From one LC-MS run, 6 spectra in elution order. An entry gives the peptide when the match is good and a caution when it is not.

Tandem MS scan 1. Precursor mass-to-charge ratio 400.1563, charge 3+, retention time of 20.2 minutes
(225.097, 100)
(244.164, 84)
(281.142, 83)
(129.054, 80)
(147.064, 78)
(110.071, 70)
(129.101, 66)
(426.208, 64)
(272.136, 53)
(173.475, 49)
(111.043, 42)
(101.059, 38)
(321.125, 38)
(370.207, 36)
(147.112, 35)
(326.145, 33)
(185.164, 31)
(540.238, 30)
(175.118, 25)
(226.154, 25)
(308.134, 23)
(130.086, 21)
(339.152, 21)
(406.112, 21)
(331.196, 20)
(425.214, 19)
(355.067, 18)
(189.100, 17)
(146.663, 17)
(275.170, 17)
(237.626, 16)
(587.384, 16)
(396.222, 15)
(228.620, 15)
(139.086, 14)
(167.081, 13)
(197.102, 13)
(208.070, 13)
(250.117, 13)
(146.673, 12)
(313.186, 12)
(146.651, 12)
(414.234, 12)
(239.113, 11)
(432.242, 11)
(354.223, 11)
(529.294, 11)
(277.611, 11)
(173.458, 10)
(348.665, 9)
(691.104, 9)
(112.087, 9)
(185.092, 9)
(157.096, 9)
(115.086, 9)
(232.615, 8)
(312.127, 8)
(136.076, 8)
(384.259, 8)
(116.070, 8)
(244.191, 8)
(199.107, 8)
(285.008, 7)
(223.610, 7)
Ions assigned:
147.112,y1+
244.164,y2+
331.196,y3+
432.242,y4+
529.294,y5+
225.097,b2+
406.112,b3+
129.101,y1-H2O+
130.086,y1-NH3+
226.154,y2-H2O+
313.186,y3-H2O+
157.096,y3-H2O++
414.234,y4-H2O+
308.134,b3-H3PO4+
197.102,a2+
110.071,imm H
Candidates, best first: {"SHT[Phospho]PS[Phospho]PTSPK": "strong", "SHTPS[Phospho]PTS[Phospho]PK": "very weak"}
The fragments leave the site open.
Calculated mass: 1197.4468 Da
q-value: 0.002
Source protein: Adenylyl cyclase-associated protein 2 (CAP2, P40123)
Location: 305-314

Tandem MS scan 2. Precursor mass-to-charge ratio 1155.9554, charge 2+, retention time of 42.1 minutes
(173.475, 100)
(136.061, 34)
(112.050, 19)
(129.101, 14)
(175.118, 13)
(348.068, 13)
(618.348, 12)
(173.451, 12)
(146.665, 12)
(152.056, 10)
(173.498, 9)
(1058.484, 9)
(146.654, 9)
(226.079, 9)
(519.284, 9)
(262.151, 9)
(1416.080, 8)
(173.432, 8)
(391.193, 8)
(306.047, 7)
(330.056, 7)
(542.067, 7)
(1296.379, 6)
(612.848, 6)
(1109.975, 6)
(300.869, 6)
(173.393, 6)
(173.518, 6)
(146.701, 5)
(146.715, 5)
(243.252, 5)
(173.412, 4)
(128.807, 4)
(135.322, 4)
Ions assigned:
175.118,y1+
262.151,y2+
391.193,y3+
519.284,y4+
618.348,y5+
Candidates, best first: {"VS[Phospho]EEDQSLENS[Phospho]EADVKESR": "weak", "VSEEDQS[Phospho]LENS[Phospho]EADVKESR": "very weak", "VS[Phospho]EEDQS[Phospho]LENSEADVKESR": "very weak"}
The fragments leave the site open.
Source protein: ATP-binding cassette sub-family A member 2 (ABCA2, Q9BZC7)
Location: 1321-1339

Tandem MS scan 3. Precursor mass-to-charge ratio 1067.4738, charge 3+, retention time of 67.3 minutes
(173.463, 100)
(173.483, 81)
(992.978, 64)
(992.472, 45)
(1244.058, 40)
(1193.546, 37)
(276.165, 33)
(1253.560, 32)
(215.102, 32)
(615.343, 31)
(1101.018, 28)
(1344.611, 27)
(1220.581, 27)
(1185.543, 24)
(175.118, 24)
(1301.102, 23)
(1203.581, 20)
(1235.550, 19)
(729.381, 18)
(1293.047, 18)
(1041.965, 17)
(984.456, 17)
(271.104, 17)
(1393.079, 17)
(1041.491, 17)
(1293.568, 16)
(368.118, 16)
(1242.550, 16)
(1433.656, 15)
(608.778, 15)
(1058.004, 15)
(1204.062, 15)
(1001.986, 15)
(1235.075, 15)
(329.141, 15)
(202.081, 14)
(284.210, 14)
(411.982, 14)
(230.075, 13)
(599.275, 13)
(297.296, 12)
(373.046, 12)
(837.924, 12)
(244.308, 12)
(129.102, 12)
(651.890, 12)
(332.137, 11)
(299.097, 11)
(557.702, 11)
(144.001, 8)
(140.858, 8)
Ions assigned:
175.118,y1+
276.165,y2+
615.343,y5+
729.381,y6+
1220.581,y10+
1242.550,y21++
1293.047,y22++
215.102,b2+
329.141,b3+
1344.611,b13+
1203.581,y10-NH3+
992.472,y17-H3PO4++
1193.546,y21-H3PO4++
1244.058,y22-H3PO4++
599.275,b6-NH3+
992.978,y17-H3PO4++ M+1
Candidates, best first: {"VDNSSLTGESEPQTRS[Phospho]PDFTNENPLETR": "moderate", "VDNSSLTGESEPQT[Phospho]RSPDFTNENPLETR": "very weak"}
The fragments leave the site open.
Source protein: Sodium/potassium-transporting ATPase subunit alpha-1 (ATP1A1, P05023)
Location: 213-240

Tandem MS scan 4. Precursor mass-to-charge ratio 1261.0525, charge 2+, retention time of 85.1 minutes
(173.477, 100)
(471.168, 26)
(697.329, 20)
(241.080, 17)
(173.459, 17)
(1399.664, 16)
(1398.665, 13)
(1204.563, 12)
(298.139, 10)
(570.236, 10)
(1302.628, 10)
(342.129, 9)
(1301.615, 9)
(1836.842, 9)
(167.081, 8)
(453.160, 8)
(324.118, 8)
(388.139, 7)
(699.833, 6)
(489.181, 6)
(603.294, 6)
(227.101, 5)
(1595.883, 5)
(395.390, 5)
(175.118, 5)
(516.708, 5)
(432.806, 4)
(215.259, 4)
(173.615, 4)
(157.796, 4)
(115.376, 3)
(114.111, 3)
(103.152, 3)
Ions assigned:
175.118,y1+
697.329,y5+
1204.563,y10+
1301.615,y11+
1398.665,y12+
699.833,y12++
388.139,b3+
489.181,b4+
241.080,b2-H2O+
471.168,b4-H2O+
570.236,b5-H2O+
298.139,int(PEA)
1302.628,y11+ M+1
1399.664,y12+ M+1
Candidates, best first: {"[Acetyl]-SEETVPEAAS[Phospho]PPPPQGQPYFDR": "strong"}
Calculated mass: 2520.0846 Da
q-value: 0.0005
Source protein: Beta-adducin (ADD2, P35612)
Location: 2-23

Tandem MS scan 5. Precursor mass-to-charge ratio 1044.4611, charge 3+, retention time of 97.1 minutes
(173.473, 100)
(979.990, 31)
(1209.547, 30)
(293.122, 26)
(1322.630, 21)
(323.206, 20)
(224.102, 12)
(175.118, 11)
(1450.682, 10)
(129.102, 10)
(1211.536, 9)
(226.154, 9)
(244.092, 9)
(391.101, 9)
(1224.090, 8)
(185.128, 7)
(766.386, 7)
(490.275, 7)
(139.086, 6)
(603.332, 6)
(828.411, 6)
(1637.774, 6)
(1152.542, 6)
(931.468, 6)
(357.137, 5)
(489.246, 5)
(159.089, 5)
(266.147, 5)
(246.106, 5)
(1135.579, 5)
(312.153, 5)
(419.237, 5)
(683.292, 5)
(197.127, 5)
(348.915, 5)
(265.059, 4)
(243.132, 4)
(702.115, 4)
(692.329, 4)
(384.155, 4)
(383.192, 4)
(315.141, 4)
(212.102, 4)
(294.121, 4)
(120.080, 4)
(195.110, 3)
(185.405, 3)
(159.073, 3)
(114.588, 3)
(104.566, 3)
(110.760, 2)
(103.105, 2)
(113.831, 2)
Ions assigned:
175.118,y1+
419.237,y3+
490.275,y4+
766.386,y6+
1152.542,y9+
1209.547,y10+
1322.630,y11+
1450.682,y12+
931.468,y15++
979.990,y16++
1224.090,y22++
265.059,b2+
224.102,b3-H3PO4+
391.101,b4-H3PO4+
244.092,int(GEG)
246.106,int(TGS)
323.206,int(PPK)
383.192,int(PVGE)
120.080,imm F
159.089,imm W
Candidates, best first: {"S[Phospho]PGS[Phospho]PVGEGTGSPPKWQIGEQEFEALMR": "strong", "S[Phospho]PGSPVGEGTGS[Phospho]PPKWQIGEQEFEALMR": "very weak"}
The fragments leave the site open.
Calculated mass: 3130.3508 Da
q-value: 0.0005
Source protein: Alpha-adducin (ADD1, P35611)
Location: 355-382

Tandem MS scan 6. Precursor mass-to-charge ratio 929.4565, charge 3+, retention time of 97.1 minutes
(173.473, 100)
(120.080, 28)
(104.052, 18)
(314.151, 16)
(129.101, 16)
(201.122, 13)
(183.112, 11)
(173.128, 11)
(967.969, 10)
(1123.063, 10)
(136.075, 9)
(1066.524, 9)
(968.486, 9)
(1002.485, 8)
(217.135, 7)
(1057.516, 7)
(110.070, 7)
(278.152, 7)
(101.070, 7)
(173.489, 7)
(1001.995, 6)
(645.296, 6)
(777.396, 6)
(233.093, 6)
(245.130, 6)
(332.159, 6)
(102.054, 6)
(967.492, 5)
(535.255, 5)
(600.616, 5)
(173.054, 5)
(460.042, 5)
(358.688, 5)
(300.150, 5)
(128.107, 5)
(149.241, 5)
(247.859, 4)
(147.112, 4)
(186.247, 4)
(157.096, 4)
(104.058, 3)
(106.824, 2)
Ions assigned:
147.112,y1+
278.152,y2+
535.255,y4+
967.492,y16++
201.122,b2+
332.159,b3+
129.101,y1-H2O+
645.296,y5-H2O+
1057.516,y9-H2O+
1001.995,y17-H3PO4++
183.112,b2-H2O+
314.151,b3-H2O+
173.128,a2+
101.070,imm Q
102.054,imm E
104.052,imm M
120.080,imm F
Candidates, best first: {"VTMILQS[Phospho]PSFREELEGLIQEQMK": "strong"}
Calculated mass: 2785.3432 Da
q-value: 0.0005
Source protein: Beta-adducin (ADD2, P35612)
Location: 54-76

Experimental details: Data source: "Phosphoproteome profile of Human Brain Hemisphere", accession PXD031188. Sample organism: Homo sapiens. Experimental condition: material: brain, frontal cortex; hemisphere: left; extract: TiO2 phosphopeptide enrichment. Cleaved with trypsin. Measured on Orbitrap Fusion (HCD).